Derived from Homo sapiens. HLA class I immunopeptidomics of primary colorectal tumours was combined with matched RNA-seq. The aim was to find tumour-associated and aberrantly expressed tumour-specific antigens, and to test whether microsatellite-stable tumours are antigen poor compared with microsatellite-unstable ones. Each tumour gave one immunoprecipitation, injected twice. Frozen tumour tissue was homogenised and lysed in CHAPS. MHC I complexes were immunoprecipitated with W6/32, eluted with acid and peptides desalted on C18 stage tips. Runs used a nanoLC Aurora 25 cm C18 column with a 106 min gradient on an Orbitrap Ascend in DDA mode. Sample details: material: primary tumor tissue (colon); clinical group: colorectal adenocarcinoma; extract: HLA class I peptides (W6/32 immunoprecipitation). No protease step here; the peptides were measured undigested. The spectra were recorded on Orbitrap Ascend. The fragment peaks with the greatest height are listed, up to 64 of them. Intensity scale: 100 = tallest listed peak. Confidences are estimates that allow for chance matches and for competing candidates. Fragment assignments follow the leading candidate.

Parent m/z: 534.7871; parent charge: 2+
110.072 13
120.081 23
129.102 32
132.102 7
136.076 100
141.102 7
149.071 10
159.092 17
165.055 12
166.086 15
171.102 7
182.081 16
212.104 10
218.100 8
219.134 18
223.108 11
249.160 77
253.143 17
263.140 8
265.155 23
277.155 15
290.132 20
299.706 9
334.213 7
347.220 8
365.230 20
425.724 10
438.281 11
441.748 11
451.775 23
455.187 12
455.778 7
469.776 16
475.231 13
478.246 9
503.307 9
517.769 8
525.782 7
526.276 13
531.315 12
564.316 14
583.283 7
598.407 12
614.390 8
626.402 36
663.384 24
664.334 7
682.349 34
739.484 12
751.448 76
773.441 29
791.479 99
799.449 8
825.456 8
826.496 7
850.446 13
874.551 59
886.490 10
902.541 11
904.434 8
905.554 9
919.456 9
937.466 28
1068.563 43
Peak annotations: 132.102 y1 +L; 219.134 y2 +S; 614.390 y6; 751.448 y7 +H; 441.748 y8++ +M; 455.187 b3 +WMH; 583.283 b4 +K; 682.349 b5 +V; 850.446 b7 +PA; 425.724 b7++; 937.466 b8 +S; 664.334 b5-H2O; 919.456 b8-H2O; 290.132 a2; 525.782 precursor-H2O++; 526.276 precursor-NH3++; 1068.563 precursor; 365.230 HKV internal; 110.072 immonium H; 159.092 immonium W
Proposed peptide: WMHKVPASL (confident)
Calculated monoisotopic mass: 1067.5586 Da | Intensity explained: 30% | Cleavages seen: 7 of 8 | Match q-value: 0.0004 | Protein: B-cell antigen receptor complex-associated protein alpha chain (CD79A, P11912) | Species: Homo sapiens | Measured neutral mass: 1067.560 Da